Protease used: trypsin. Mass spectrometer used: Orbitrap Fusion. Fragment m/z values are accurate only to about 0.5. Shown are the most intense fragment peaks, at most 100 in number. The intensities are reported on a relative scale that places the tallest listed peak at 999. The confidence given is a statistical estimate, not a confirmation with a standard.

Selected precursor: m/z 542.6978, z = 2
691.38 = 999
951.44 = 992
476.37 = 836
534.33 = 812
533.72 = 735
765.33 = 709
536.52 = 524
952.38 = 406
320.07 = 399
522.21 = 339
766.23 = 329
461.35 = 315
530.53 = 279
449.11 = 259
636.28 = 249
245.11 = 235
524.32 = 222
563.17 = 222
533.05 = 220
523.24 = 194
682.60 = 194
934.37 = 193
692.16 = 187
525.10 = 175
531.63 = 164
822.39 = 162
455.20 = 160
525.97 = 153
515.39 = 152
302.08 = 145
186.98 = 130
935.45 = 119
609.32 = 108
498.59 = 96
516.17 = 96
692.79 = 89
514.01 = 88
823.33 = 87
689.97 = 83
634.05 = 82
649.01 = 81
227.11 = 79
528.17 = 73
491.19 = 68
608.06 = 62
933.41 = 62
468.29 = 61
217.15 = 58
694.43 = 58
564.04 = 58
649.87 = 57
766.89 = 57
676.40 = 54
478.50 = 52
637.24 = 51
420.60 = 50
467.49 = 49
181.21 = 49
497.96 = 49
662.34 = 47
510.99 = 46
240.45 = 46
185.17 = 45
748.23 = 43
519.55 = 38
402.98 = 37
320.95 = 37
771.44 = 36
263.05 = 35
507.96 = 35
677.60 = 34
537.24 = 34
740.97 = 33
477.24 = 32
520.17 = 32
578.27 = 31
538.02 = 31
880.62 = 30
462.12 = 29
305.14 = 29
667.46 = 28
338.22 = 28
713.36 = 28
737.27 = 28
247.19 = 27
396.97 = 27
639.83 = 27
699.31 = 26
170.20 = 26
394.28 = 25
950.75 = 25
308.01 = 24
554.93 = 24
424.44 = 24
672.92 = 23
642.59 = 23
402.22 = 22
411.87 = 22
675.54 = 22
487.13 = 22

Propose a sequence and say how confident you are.
  MFDQNEGED: 0.99

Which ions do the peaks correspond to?
  263.05 y2+
  320.07 y3+
  449.11 y4+
  563.17 y5+
  691.38 y6+
  394.28 b3+
  522.21 b4+
  636.28 b5+
  765.33 b6+
  822.39 b7+
  951.44 b8+
  245.11 y2-H2O+
  302.08 y3-H2O+
  748.23 b6-NH3+
  933.41 b8-H2O+
  934.37 b8-NH3+
  533.72 prec-H2O++
  564.04 y5+ isotope
  637.24 b5+ isotope
  766.23 b6+ isotope
  823.33 b7+ isotope
  935.45 b8-NH3+ isotope
  952.38 b8+ isotope

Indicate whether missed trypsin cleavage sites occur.
No missed cleavages.